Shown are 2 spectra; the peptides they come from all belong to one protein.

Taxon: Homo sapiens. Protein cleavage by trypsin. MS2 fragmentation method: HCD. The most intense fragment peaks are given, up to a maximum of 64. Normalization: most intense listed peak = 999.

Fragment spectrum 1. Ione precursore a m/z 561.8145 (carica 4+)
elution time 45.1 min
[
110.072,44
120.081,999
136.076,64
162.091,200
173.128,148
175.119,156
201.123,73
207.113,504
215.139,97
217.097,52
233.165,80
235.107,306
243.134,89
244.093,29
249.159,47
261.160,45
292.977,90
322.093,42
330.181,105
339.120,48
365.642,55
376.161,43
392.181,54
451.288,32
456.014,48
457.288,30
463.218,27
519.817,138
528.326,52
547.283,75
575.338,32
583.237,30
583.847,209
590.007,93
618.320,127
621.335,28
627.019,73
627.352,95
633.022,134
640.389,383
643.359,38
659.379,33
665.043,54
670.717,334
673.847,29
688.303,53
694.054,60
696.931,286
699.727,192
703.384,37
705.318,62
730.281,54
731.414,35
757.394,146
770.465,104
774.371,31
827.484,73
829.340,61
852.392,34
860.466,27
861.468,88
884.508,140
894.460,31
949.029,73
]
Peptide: FSLENNFLLQHNIRKSKR
Match confidence: 99%
Fragment ions: 110.072: imm. H | 120.081: imm. F | 173.128: internal SL-CO | 175.119: y1 | 201.123: internal SL | 207.113: a2 | 215.139: internal LE-CO | 217.097: b2-H2O | 233.165: internal FL-CO | 235.107: b2 | 243.134: internal LE | 244.093: internal EN | 261.160: internal FL | 330.181: b3-H2O | 376.161: internal NNF | 451.288: y7++ | 519.817: y8++ | 575.338: y9-NH3++ | 583.847: y9++ | 590.007: y14+++ | 633.022: y15+++ | 640.389: y10++ | 670.717: y16+++ | 696.931: y11++ | 699.727: y17+++ | 705.318: b6 | 770.465: y12++ | 827.484: y13++ | 852.392: b7 | 884.508: y14++ | 949.029: y15++

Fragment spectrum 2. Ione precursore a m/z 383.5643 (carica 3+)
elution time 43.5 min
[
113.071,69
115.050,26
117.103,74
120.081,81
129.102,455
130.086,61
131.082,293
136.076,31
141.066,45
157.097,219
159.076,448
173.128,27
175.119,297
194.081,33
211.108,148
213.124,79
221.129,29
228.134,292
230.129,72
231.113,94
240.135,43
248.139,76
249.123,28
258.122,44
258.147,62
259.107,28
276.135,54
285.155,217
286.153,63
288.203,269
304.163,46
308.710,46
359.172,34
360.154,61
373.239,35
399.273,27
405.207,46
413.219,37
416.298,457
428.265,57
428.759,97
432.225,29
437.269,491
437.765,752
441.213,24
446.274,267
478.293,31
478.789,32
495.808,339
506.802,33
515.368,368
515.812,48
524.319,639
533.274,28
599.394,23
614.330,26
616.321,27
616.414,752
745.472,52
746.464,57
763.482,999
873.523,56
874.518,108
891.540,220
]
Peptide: TGVQFTVKLR
Match confidence: 99%
Fragment ions: 120.081: imm. F | 129.102: internal GV-CO | 131.082: a2 | 141.066: b2-H2O | 157.097: internal GV | 159.076: b2 | 175.119: y1 | 221.129: internal FT-CO | 228.134: internal VQ | 231.113: internal FT-H2O | 240.135: b3-H2O | 248.139: internal QF-CO | 249.123: internal FT | 258.147: b3 | 276.135: internal QF | 285.155: internal GVQ | 288.203: y2 | 308.710: y5++ | 373.239: y6-H2O++ | 399.273: y3-NH3 | 416.298: y3 | 432.225: internal GVQF | 437.269: y7-H2O++ | 437.765: y7-NH3++ | 446.274: y7++ | 495.808: y8++ | 515.368: y4 | 524.319: y9++ | 533.274: b5 | 616.414: y5 | 745.472: y6-H2O | 763.482: y6 | 873.523: y7-H2O | 874.518: y7-NH3 | 891.540: y7

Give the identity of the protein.
Signal transducer and activator of transcription 1-alpha/beta (STAT1, P42224).

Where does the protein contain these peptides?
FSLENNFLLQHNIRKSKR (71-88), TGVQFTVKLR (337-346).

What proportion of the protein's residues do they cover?
Sequence coverage: 28/750 residues, 4%.